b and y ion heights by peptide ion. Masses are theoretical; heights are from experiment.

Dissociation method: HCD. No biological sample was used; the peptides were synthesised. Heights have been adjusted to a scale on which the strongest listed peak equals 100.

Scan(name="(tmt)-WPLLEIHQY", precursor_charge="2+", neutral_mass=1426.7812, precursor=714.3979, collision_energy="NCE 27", data=[(310.140, 12, "y2"), (416.250, 20, "b1"), (447.199, 26, "y3"), (559.832, 50, "b7++"), (623.861, 100, "b8++"), (626.386, 5, "b3"), (689.325, 4, "y5"), (739.470, 8, "b4"), (802.409, 2, "y6"), (868.513, 49, "b5"), (981.597, 65, "b6"), (1012.546, 15, "y8"), (1118.656, 25, "b7")])

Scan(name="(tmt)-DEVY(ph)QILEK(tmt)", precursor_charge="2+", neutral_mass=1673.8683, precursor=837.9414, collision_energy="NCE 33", data=[(345.197, 77, "b1"), (376.276, 100, "y1"), (474.240, 50, "b2"), (505.318, 46, "y2"), (573.308, 32, "b3"), (618.402, 46, "y3"), (731.486, 17, "y4"), (816.338, 17, "b4"), (859.545, 13, "y5"), (944.396, 24, "b5"), (1057.480, 35, "b6"), (1102.575, 20, "y6"), (1170.565, 25, "b7"), (1201.643, 22, "y7"), (1299.607, 23, "b8"), (1330.686, 10, "y8")])

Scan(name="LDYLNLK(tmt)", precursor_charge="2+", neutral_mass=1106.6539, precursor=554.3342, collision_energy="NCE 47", data=[(229.118, 48, "b2"), (376.276, 100, "y1"), (392.182, 8, "b3"), (489.360, 44, "y2"), (603.403, 49, "y3"), (716.487, 9, "y4"), (879.550, 2, "y5")])

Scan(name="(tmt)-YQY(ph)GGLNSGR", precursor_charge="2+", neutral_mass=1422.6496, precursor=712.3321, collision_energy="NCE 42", data=[(175.119, 87, "y1"), (232.140, 38, "y2"), (319.172, 45, "y3"), (393.234, 100, "b1"), (433.215, 30, "y4"), (521.292, 80, "b2"), (546.299, 15, "y5"), (603.321, 14, "y6"), (660.342, 33, "y7"), (764.322, 20, "b3"), (821.343, 18, "b4"), (878.365, 72, "b5"), (903.372, 11, "y8"), (991.449, 20, "b6"), (1031.431, 2, "y9"), (1105.492, 13, "b7")])

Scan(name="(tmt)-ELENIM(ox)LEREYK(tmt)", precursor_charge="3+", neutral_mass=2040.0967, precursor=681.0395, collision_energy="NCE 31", data=[(359.213, 46, "b1"), (376.276, 43, "y1"), (412.745, 100, "y4++"), (472.297, 21, "b2"), (477.266, 4, "y5++"), (533.808, 18, "y6++"), (539.339, 57, "y2"), (601.339, 43, "b3"), (663.868, 4, "y8++"), (668.382, 46, "y3"), (687.368, 21, "b9++"), (715.382, 64, "b4"), (720.890, 21, "y9++"), (751.890, 14, "b10++"), (785.411, 11, "y10++"), (828.466, 43, "b5"), (833.421, 7, "b11++"), (841.953, 29, "y11++"), (975.502, 18, "b6"), (1088.586, 4, "b7"), (1217.629, 11, "b8")])

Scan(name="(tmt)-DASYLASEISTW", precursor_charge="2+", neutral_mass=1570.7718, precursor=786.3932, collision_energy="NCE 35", data=[(205.097, 57, "y1"), (306.145, 42, "y2"), (345.197, 14, "b1"), (503.266, 26, "b3"), (666.330, 100, "b4"), (779.414, 90, "b5"), (850.451, 77, "b6"), (937.483, 33, "b7"), (1066.525, 99, "b8"), (1179.609, 27, "b9"), (1266.641, 7, "b10")])

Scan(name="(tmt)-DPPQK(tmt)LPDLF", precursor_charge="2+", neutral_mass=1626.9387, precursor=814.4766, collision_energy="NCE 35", data=[(166.086, 1, "y1"), (279.170, 2, "y2"), (345.197, 100, "b1"), (442.250, 5, "b2"), (491.250, 5, "y4"), (512.813, 24, "b5++"), (569.355, 26, "b6++"), (593.855, 7, "y8++"), (604.334, 1, "y5"), (617.882, 2, "b7++"), (642.382, 15, "y9++"), (667.361, 4, "b4"), (675.395, 48, "b8++"), (731.937, 5, "b9++"), (961.592, 3, "y6"), (1024.619, 2, "b5"), (1089.651, 2, "y7"), (1137.703, 2, "b6"), (1186.703, 5, "y8"), (1283.756, 18, "y9")])

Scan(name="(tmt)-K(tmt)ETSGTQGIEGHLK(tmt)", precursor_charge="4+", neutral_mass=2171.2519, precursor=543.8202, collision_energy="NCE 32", data=[(313.713, 28, "y3++"), (342.224, 28, "y4++"), (358.739, 7, "b2++"), (376.276, 55, "y1"), (406.745, 14, "y5++"), (481.290, 3, "b5++"), (489.360, 66, "y2"), (531.813, 10, "b6++"), (561.974, 28, "b12+++"), (595.843, 17, "b7++"), (599.668, 7, "b13+++"), (624.353, 100, "b8++"), (626.419, 10, "y3"), (680.895, 38, "b9++"), (683.440, 21, "y4"), (745.417, 45, "b10++"), (773.927, 59, "b11++"), (812.483, 14, "y5")])